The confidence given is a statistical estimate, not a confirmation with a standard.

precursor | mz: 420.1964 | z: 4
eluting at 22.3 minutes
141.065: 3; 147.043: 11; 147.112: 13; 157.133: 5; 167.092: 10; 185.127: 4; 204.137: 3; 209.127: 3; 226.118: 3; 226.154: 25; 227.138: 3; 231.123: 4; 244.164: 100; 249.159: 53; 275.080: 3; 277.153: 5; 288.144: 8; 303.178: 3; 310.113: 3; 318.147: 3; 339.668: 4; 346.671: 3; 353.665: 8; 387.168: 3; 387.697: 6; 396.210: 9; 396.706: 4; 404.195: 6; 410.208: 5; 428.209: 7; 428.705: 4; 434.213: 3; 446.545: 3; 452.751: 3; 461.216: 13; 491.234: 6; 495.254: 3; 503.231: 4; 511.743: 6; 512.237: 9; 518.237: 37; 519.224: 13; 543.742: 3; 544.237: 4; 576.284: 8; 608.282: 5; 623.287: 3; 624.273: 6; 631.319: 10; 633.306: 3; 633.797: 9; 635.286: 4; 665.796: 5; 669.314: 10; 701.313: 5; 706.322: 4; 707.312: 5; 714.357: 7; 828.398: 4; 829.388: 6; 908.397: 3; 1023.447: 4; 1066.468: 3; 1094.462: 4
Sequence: YIADK(+58.01)HNM(+15.99)LGGC(+57.02)PK
Estimated probability: 60%
Neutral mass: 1676.756 Da
Assigned peaks: 147.112 -> y1, 244.164 -> y2, 404.195 -> y3, 461.216 -> y4, 518.237 -> y5, 631.319 -> y6, 608.282 -> y10^2, 665.796 -> y11^2, 701.313 -> y12^2, 277.153 -> b2, 226.154 -> y2-H2O, 227.138 -> y2-NH3, 387.168 -> y3-NH3, 714.357 -> y7-CH4SO, 828.398 -> y8-CH4SO, 576.284 -> y10-CH4SO^2, 633.797 -> y11-CH4SO^2, 669.314 -> y12-CH4SO^2, 249.159 -> a2, 157.133 -> internal-IA-CO, 185.127 -> internal-IA, 275.080 -> internal-GGC(+57.02), 318.147 -> internal-M(+15.99)LG

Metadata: Species sampled: Mus musculus. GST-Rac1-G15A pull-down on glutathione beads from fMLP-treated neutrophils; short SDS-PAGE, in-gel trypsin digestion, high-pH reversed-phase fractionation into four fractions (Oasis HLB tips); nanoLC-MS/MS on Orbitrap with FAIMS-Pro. Sample details: material: neutrophils; treatment: fMLP; bait GST-Rac1-G15A; extract: GST-Rac1-G15A pull-down, high-pH reversed-phase fractions. Digested with trypsin. Which instrument and fragmentation? Orbitrap Fusion Lumos and HCD.